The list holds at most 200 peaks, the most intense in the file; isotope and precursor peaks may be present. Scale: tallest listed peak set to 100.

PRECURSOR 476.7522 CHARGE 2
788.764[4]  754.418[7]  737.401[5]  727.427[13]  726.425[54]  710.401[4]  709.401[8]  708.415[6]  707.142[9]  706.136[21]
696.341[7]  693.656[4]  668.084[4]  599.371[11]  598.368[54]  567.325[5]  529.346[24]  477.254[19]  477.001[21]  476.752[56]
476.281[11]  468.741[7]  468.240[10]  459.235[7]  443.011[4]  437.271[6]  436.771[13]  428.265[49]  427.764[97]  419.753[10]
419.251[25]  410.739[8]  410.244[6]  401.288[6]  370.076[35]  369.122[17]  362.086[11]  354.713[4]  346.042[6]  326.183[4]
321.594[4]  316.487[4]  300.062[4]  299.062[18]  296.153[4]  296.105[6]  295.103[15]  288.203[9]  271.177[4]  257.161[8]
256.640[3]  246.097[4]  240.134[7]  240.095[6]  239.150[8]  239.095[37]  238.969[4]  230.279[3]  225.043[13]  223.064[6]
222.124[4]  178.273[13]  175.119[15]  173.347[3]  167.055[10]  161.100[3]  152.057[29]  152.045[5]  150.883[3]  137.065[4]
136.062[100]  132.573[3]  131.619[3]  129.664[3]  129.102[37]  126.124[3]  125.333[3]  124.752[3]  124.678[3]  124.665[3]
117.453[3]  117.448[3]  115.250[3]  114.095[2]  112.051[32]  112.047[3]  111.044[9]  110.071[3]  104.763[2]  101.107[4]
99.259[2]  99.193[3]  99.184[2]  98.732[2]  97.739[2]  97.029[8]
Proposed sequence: KQVT(ph)GAIR - 0.99
PTMs: phosphorylation on T4
Elemental formula: C37H70N13O14P
Calculated monoisotopic mass: 951.4903 Da
Error: -0.5 ppm
Bonds covered: 3 of 7
Observed mass: 951.490 Da
Interpreted peaks: 427.764 precursor-H3PO4^2 | 476.752 precursor^2 | 598.368 y6-H3PO4 | 726.425 y7-H3PO4 | 428.265 precursor-H3PO4^2 M+1 | 477.254 precursor^2 M+1 | 175.119 y1 | 727.427 y7-H3PO4 M+1 | 599.371 y6-H3PO4 M+1 | 468.240 precursor-NH3^2 | 288.203 y2 | 257.161 b2 | 239.150 b2-H2O | 468.741 precursor-NH3^2 M+1 | 240.134 b2-NH3 | 696.341 y6 | 567.325 b6-H3PO4 | 101.107 a1 | 271.177 y2-NH3

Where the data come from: Species in the dataset: Saccharomyces cerevisiae and Homo sapiens. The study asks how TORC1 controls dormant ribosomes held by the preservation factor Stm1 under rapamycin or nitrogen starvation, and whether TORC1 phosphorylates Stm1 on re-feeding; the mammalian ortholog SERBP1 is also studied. Conditions of this sample: extract: phosphopeptides (Fe(III)-IMAC enrichment). Acquisition was done on Orbitrap Fusion Lumos.